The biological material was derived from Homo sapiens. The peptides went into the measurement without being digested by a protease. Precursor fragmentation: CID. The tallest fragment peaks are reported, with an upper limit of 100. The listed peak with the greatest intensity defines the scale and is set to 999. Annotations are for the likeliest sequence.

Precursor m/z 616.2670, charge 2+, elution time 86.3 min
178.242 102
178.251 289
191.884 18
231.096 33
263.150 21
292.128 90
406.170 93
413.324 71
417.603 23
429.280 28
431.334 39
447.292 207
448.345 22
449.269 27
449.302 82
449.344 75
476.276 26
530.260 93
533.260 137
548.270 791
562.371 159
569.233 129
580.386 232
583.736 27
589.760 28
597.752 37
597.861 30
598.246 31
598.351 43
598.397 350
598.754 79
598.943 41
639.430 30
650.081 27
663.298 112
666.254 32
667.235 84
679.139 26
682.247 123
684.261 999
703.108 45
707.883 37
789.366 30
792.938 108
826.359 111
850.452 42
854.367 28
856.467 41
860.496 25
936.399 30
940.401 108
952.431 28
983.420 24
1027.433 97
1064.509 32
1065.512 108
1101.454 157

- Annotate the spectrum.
  y2 +SW = 292.128 | y3 +N = 406.170 | y4 +Y = 569.233 | y5 +D = 684.261 | y7 +GI = 854.367 | b2 +TE = 231.096 | b5 +FGI = 548.270 | b6 +D = 663.298 | b7 +Y = 826.359 | b8 +N = 940.401 | b9 +S = 1027.433 | y5-18 = 666.254 | y5-17 = 667.235 | y8-18 = 983.420 | b5-18 = 530.260

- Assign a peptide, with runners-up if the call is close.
  1. TEFGIDYNSW (0.99)

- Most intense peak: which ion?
  m/z: 684.261 | Ion: y5 | Description: the last 5 residues (DYNSW), charge 1+

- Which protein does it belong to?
  Protein AAR2 homolog (AAR2, Q9Y312), residues 30 to 39.

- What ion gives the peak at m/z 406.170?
  The peak at m/z 406.170 is the ion y3, which here means the last 3 residues (NSW), charge 1+.